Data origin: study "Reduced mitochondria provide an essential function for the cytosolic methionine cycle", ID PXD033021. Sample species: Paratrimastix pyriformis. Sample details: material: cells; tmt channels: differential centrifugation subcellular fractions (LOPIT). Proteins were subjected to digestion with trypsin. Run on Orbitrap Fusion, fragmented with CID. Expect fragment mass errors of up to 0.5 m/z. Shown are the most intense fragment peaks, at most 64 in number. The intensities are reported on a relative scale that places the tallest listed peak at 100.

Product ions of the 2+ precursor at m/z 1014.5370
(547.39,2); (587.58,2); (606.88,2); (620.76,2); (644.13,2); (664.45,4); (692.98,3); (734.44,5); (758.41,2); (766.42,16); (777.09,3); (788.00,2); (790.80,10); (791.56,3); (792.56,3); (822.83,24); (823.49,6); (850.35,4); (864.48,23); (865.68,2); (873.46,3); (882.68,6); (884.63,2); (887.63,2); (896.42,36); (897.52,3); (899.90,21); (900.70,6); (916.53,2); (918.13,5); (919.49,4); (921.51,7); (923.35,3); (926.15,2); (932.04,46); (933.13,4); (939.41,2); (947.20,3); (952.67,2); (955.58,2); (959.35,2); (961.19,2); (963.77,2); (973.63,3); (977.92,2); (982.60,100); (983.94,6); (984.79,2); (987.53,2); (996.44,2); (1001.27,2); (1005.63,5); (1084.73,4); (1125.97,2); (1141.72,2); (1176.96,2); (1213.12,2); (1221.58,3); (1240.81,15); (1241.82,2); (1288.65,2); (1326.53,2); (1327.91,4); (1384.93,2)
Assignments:
mz,ion
587.58,b1
921.51,b4
1084.73,b5
1141.72,b6
1240.81,b7
1327.91,b8
1384.93,b9
766.42,b10^2+
822.83,b11^2+
896.42,b12^2+
932.04,b13^2+
1005.63,p-H2O^2+
1241.82,b7 isotope
Matches:
#1 (tmt)-K(tmt)GNYYGVSGM(ox)LFAF: 99%
Mods: a TMT 6/10/11-plex tag on the N-terminus, a TMT 6/10/11-plex tag on K1 and oxidation on M10 | Elemental formula: C90[13C]8H144N18[15N]2O24S | Calculated monoisotopic mass: 2027.0592 Da | Precursor error: +0.1 ppm | Explained intensity: 37% | Organism: Paratrimastix pyriformis | Neutral mass: 2027.059 Da | Termini: one end was not made by the enzyme | Order not fixed by the main ion series: G2-Y4